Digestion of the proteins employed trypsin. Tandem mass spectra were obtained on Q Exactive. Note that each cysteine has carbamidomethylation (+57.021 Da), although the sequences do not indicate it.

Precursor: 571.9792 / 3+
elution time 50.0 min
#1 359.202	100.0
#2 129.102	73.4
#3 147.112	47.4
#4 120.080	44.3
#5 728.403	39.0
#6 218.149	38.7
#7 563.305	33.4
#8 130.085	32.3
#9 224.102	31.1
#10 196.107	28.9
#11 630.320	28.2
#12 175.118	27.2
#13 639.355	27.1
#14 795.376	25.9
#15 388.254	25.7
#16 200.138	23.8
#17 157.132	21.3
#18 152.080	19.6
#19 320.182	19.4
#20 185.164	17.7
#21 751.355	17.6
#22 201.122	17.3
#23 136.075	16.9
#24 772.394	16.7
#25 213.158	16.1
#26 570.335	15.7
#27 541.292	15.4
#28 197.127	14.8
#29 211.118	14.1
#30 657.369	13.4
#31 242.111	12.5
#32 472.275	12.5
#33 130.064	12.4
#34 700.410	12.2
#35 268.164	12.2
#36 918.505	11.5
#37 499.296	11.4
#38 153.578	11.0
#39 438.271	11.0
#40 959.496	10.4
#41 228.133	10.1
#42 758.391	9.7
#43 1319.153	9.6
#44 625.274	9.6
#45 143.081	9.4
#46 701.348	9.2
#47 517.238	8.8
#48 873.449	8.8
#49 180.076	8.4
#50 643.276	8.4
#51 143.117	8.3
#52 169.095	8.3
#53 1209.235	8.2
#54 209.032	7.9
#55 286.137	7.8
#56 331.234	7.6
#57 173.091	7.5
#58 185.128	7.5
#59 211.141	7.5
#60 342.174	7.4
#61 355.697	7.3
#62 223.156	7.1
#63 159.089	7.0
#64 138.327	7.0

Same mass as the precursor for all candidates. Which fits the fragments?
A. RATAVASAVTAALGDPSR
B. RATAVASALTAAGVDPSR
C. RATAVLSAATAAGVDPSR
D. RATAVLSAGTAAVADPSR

RATAVASALTAAGVDPSR, candidate B.

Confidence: confident
Assigned peaks:
| m/z | ion |
|---|---|
| 175.118 | y1 +R |
| 359.202 | y3 +PS |
| 630.320 | y6 +GVD |
| 701.348 | y7 +A |
| 772.394 | y8 +A |
| 873.449 | y9 +T |
| 499.296 | b5 |
| 570.335 | b6 +A |
| 657.369 | b7 +S |
| 728.403 | b8 +A |
| 342.174 | y3-NH3 |
| 211.118 | b2-NH3 |
| 639.355 | b7-H2O |
| 320.182 | b7-H2O^2 |
| 355.697 | b8-H2O^2 |
| 700.410 | a8 |
| 228.133 | int. AGV |